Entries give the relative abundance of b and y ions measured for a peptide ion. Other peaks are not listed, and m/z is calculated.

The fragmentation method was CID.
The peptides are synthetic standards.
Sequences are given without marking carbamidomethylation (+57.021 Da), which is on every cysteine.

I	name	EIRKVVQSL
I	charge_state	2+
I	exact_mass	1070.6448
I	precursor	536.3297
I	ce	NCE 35
219.134	6% y2
243.134	1% b2
264.169	1% b4^2
313.703	1% b5^2
337.216	1% y6^2
347.193	5% y3
363.237	3% b6^2
399.235	4% b3
415.266	6% y7^2
427.266	7% b7^2
446.261	3% y4
470.782	18% b8^2
471.808	82% y8^2
527.330	100% b4
545.329	1% y5
626.398	13% b5
673.424	3% y6
725.467	30% b6
829.525	2% y7
853.525	10% b7
940.557	1% b8
942.609	1% y8

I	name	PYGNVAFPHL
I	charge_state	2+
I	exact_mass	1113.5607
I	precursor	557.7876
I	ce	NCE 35
261.123	23% b2
269.161	33% y2
318.145	8% b3
342.197	1% y6^2
366.214	77% y3
399.219	3% y7^2
427.730	2% y8^2
432.188	19% b4
492.240	100% b9^2
509.261	3% y9^2
513.282	56% y4
531.256	38% b5
584.319	72% y5
602.293	34% b6
683.388	19% y6
749.362	28% b7
797.430	8% y7
846.414	7% b8
854.452	84% y8
983.473	3% b9
1017.515	16% y9

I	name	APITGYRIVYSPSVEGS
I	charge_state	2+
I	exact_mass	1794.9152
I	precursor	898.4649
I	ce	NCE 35
282.181	1% b3
292.114	1% y3
383.229	1% b4
391.182	1% y4
440.250	1% b5
478.214	1% y5
486.287	1% b9^2
567.819	1% b10^2
575.267	48% y6
597.312	1% y11^2
603.314	2% b6
611.335	1% b11^2
659.861	2% b12^2
662.299	49% y7
703.377	5% b13^2
707.354	1% y13^2
752.912	7% b14^2
757.878	1% y14^2
759.415	8% b7
814.420	1% y15^2
817.433	42% b15^2
825.362	27% y8
845.944	10% b16^2
862.946	1% y16^2
872.499	9% b8
924.431	5% y9
971.567	65% b9
1037.515	4% y10
1134.631	100% b10
1193.616	5% y11
1221.663	90% b11
1318.715	1% b12
1356.679	3% y12
1405.747	4% b13
1413.701	5% y13
1504.816	12% b14
1514.749	6% y14
1627.833	1% y15
1633.858	1% b15
1690.880	1% b16
1724.885	1% y16

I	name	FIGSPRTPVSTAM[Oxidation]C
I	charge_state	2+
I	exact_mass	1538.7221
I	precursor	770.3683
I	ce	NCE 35
261.160	7% b2
318.181	3% b3
326.084	38% y2
380.211	1% b7^2
397.121	17% y3
405.213	10% b4
478.272	1% b9^2
498.169	13% y4
502.266	1% b5
568.265	22% y10^2
572.311	2% b11^2
585.201	53% y5
607.830	13% b12^2
611.781	8% y11^2
640.292	53% y12^2
658.367	14% b6
681.348	59% b13^2
684.269	2% y6
696.834	6% y13^2
759.415	29% b7
781.322	23% y7
856.468	1% b8
882.370	13% y8
955.536	100% b9
1038.471	2% y9
1042.568	27% b10
1135.523	65% y10
1143.616	30% b11
1214.653	55% b12
1222.555	4% y11
1279.577	29% y12
1361.688	14% b13
1392.661	1% y13

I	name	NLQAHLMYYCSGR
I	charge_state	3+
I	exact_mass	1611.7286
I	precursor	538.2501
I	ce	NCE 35
175.119	2% y1
228.134	6% b2
232.140	1% y2
240.105	2% y4^2
282.648	1% b5^2
319.172	7% y3
321.637	10% y5^2
339.190	3% b6^2
356.193	4% b3
403.169	12% y6^2
404.710	6% b7^2
427.230	1% b4
468.689	2% y7^2
479.203	21% y4
486.242	11% b8^2
525.231	1% y8^2
564.289	2% b5
567.774	9% b9^2
593.760	5% y9^2
629.279	14% y10^2
642.266	22% y5
647.789	7% b10^2
677.373	4% b6
693.308	100% y11^2
719.816	5% b12^2
749.850	6% y12^2
805.330	14% y6
808.413	8% b7
936.370	1% y7
971.477	6% b8
1049.454	1% y8
1134.540	1% b9

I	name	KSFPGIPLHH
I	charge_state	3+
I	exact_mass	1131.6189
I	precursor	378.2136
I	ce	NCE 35
147.071	1% y2^2
156.077	5% y1
203.614	1% y3^2
216.134	1% b2
230.631	1% b4^2
252.140	100% y4^2
259.142	1% b5^2
293.136	2% y2
308.682	1% y5^2
315.684	7% b6^2
337.193	1% y6^2
363.203	3% b3
364.211	1% b7^2
385.719	3% y7^2
406.220	4% y3
459.253	1% y8^2
489.282	1% b9^2
503.272	79% y4
517.277	53% b5
616.357	1% y5
630.361	27% b6
673.378	1% y6
770.431	1% y7
840.498	1% b8

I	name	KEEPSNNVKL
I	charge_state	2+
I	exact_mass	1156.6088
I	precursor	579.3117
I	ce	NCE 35
258.145	2% b2
260.197	20% y2
286.140	1% b5^2
343.161	1% b6^2
359.265	1% y3
386.222	4% y7^2
387.187	14% b3
400.183	3% b7^2
449.717	8% b8^2
450.743	1% y8^2
473.308	2% y4
484.240	1% b4
513.764	5% b9^2
515.264	1% y9^2
571.272	100% b5
587.351	1% y5
674.383	3% y6
685.315	2% b6
771.436	46% y7
799.358	8% b7
898.427	48% b8
900.479	14% y8
1026.521	4% b9
1029.521	21% y9

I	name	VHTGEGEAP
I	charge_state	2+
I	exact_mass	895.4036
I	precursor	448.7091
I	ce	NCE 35
187.108	11% y2
237.135	1% b2
291.138	1% b6^2
316.150	1% y3
338.182	1% b3
355.659	1% b7^2
373.172	1% y4
391.177	14% b8^2
395.204	1% b4
399.175	1% y8^2
502.214	1% y5
524.246	2% b5
559.236	1% y6
581.268	1% b6
660.284	1% y7
710.310	22% b7
781.348	100% b8
797.342	1% y8

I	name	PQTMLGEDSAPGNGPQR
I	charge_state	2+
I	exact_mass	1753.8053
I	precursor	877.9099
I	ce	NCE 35
303.178	1% y2
327.166	5% b3
400.230	2% y3
442.223	1% y9^2
457.252	10% y4
458.207	6% b4
499.736	1% y10^2
564.257	1% y11^2
571.291	11% b5
571.295	11% y5
628.312	5% b6
628.316	5% y6
649.310	1% y13^2
714.830	1% y14^2
725.369	100% y7
757.355	7% b7
765.354	1% y15^2
796.406	13% y8
829.384	1% y16^2
872.382	1% b8
883.438	10% y9
959.414	4% b9
998.465	18% y10
1030.451	23% b10
1127.504	10% b11
1127.508	10% y11
1184.525	45% b12
1184.529	45% y12
1297.613	13% y13
1298.568	12% b13
1355.590	1% b14
1428.654	6% y14
1529.701	11% y15
1580.701	2% b16
1657.760	1% y16

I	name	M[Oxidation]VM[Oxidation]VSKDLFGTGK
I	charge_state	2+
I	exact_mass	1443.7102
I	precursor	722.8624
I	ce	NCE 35
204.134	2% y2
247.111	16% b2
305.182	14% y3
362.203	29% y4
369.195	6% y7^2
394.146	35% b3
412.188	8% b7^2
433.243	6% y8^2
476.759	4% y9^2
493.215	20% b4
509.272	37% y5
526.293	3% y10^2
542.264	11% b9^2
570.775	8% b10^2
580.247	16% b5
599.810	95% y11^2
621.299	5% b11^2
622.356	100% y6
649.345	38% y12^2
649.810	38% b12^2
708.342	15% b6
737.383	50% y7
823.369	43% b7
865.478	33% y8
936.453	18% b8
952.510	98% y9
1051.578	49% y10
1083.521	19% b9
1140.543	5% b10
1198.614	29% y11
1241.590	10% b11
1297.682	5% y12
1298.612	13% b12

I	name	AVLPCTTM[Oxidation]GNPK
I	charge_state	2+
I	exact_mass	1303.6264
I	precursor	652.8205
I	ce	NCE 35
244.166	1% y2
284.197	4% b3
332.160	1% y6^2
358.208	1% y3
381.250	1% b4
382.684	1% y7^2
415.230	1% y4
462.699	1% y8^2
511.226	100% y9^2
541.280	1% b5
562.265	1% y5
567.768	29% y10^2
617.302	1% y11^2
642.328	1% b6
663.313	1% y6
743.376	1% b7
764.361	2% y7
890.411	1% b8
924.391	1% y8
947.432	1% b9
1021.444	27% y9
1061.475	2% b10
1134.528	1% y10
1158.528	1% b11

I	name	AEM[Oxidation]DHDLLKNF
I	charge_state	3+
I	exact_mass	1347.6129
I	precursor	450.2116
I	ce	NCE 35
166.086	9% y1
201.087	11% b2
261.158	3% y4^2
280.129	4% y2
300.608	3% b5^2
317.700	1% y5^2
348.122	1% b3
358.121	9% b6^2
375.213	1% y6^2
408.224	7% y3
414.663	5% b7^2
443.743	4% y7^2
463.149	1% b4
471.205	1% b8^2
501.256	11% y8^2
521.308	11% y4
535.253	3% b9^2
574.774	100% y9^2
592.274	9% b10^2
600.208	2% b5
634.392	5% y5
639.295	16% y10^2
715.235	2% b6
749.419	3% y6
828.319	1% b7
886.478	1% y7
941.403	2% b8
1001.505	1% y8
1069.498	1% b9